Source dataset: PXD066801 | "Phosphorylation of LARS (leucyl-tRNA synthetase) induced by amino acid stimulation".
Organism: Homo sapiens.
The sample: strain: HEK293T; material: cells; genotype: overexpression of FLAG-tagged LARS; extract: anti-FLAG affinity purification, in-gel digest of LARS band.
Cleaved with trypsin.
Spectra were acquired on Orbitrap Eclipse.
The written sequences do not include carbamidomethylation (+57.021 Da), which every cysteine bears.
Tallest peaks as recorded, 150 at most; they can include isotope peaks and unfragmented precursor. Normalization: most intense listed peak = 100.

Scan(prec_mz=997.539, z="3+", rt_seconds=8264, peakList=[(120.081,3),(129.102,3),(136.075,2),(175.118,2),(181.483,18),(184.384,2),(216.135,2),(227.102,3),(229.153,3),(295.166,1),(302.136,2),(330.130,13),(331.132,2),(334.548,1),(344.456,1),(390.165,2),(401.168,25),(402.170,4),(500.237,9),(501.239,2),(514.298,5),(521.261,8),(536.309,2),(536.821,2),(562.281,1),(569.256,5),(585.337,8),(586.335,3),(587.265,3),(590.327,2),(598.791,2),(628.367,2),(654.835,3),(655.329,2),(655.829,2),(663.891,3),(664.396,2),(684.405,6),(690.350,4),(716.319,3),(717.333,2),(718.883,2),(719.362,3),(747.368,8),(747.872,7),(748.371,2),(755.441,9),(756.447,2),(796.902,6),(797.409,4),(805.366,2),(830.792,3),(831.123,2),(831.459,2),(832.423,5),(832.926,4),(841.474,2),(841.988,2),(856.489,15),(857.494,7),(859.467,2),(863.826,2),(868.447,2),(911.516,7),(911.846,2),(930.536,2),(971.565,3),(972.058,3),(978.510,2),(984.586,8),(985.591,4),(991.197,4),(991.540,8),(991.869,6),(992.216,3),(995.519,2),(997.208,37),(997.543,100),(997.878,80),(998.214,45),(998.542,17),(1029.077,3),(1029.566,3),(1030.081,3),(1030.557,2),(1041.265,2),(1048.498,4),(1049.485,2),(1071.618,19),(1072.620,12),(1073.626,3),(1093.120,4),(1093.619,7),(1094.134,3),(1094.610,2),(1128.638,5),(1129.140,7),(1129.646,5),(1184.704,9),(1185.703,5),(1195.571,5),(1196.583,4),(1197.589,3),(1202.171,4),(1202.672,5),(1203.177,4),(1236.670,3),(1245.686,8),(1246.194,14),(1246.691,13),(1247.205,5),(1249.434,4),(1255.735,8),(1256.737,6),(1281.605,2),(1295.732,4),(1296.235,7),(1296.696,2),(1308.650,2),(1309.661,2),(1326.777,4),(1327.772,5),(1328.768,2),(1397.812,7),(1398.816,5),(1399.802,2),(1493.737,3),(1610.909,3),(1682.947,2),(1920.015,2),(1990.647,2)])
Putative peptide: (carb)-TDAAVSFAKDFLAGGVAAAISKTAVAPIER, probability 0.30
Precursor neutral mass: 2989.595 Da
Fragment assignments: 175.118: y(1), 514.298: y(4), 585.337: y(5), 684.405: y(6), 755.441: y(7), 856.489: y(8), 984.586: y(9), 1071.618: y(10), 536.309: y(10)++, 1184.704: y(11), 1255.735: y(12), 628.367: y(12)++, 1326.777: y(13), 663.891: y(13)++, 1397.812: y(14), 1610.909: y(17), 841.474: y(18)++, 971.565: y(20)++, 1029.077: y(21)++, 1093.120: y(22)++, 1128.638: y(23)++, 1202.171: y(24)++, 1245.686: y(25)++, 1049.485: b(10), 598.791: b(11)++, 1309.661: b(12), 719.362: b(14)++, 868.447: b(18)++, 1920.015: b(20), 1236.670: y(25)-H2O++, 717.333: b(7)-H2O, 991.540: prec-H2O+++, 997.543: prec+++, 216.135: internal-SK, 120.081: imm(F), 586.335: y(5) isotope, 664.396: y(13)++ isotope, 756.447: y(7) isotope, 857.494: y(8) isotope, 985.591: y(9) isotope, 991.869: prec-H2O+++ isotope, 997.878: prec+++ isotope, 998.214: prec+++ 2nd isotope, 998.542: prec+++ 3rd isotope, 1072.620: y(10) isotope, 1073.626: y(10) 2nd isotope, 1093.619: y(22)++ isotope, 1129.140: y(23)++ isotope, 1129.646: y(23)++ 2nd isotope, 1185.703: y(11) isotope, 1202.672: y(24)++ isotope, 1203.177: y(24)++ 2nd isotope, 1246.194: y(25)++ isotope, 1246.691: y(25)++ 2nd isotope, 1256.737: y(12) isotope, 1327.772: y(13) isotope, 1328.768: y(13) 2nd isotope, 1398.816: y(14) isotope